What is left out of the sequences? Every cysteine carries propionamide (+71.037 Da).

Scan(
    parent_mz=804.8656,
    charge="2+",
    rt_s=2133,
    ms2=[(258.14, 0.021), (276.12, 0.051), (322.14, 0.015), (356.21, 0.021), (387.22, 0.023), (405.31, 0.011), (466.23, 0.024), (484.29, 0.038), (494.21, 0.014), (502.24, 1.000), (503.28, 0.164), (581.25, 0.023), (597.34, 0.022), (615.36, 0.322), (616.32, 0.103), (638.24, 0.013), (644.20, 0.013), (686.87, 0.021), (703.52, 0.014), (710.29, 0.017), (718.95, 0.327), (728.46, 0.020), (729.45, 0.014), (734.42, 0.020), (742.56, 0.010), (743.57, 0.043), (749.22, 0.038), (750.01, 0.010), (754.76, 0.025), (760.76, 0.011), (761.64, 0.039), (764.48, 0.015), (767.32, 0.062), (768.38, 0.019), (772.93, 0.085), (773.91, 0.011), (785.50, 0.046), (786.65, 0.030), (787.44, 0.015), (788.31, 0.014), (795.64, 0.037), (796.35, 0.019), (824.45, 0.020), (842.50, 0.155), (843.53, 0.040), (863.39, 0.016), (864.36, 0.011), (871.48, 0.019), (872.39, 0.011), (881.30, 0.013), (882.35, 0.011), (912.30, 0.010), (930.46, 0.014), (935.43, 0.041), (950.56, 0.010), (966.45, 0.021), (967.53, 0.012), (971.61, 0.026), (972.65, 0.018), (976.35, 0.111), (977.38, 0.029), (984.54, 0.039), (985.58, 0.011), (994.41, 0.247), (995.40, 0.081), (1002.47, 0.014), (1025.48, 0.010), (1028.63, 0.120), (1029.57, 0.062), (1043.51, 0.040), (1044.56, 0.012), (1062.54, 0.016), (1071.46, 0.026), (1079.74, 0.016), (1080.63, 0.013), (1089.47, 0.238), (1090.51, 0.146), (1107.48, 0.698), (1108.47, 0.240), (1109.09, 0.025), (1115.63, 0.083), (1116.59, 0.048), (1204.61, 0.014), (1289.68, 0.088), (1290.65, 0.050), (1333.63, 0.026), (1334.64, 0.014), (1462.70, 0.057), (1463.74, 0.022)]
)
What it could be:
#1 TAM(+15.99)CSGEGGILPEEK, probability 99%
PTMs: oxidation on M3
Monoisotopic mass: 1607.7171 Da
Mass error: -0.3 ppm
Measured neutral mass: 1607.717 Da
Order taken from the database: T1-A2
Annotation: 276.12 = y2 | 502.24 = y4 | 615.36 = y5 | 728.46 = y6 | 785.50 = y7 | 842.50 = y8 | 971.61 = y9 | 1028.63 = y10 | 1115.63 = y11 | 1289.68 = y12 | 718.95 = y13(2+) | 581.25 = b5 | 767.32 = b7 | 994.41 = b10 | 1107.48 = b11 | 1204.61 = b12 | 1333.63 = b13 | 1462.70 = b14 | 258.14 = y2-H2O | 387.22 = y3-H2O | 484.29 = y4-H2O | 597.34 = y5-H2O | 749.22 = b7-H2O | 976.35 = b10-H2O | 1089.47 = b11-H2O | 466.23 = a4 | 966.45 = a10 | 503.28 = y4+i | 616.32 = y5+i | 768.38 = b7+i | 786.65 = y7+i | 843.53 = y8+i | 972.65 = y9+i | 977.38 = b10-H2O+i | 995.40 = b10+i | 1029.57 = y10+i | 1090.51 = b11-H2O+i | 1108.47 = b11+i | 1116.59 = y11+i | 1290.65 = y12+i | 1334.64 = b13+i | 1463.74 = b14+i

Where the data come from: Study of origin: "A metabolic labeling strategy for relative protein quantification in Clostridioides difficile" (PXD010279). The sample was sourced from Clostridioides difficile 630. The sample: strain: 630Δerm; material: cells; extract: cytosolic protein fraction; medium: brain heart infusion (BHI) complex medium; time: late exponential phase; internal standard: 15N-labelled cells grown on 15N-CDCM. The peptides result from digestion with trypsin. The fragmentation method was CID, and the measurements were made on LTQ Orbitrap Velos. Low-resolution MS/MS; allow 0.5 m/z on fragment masses.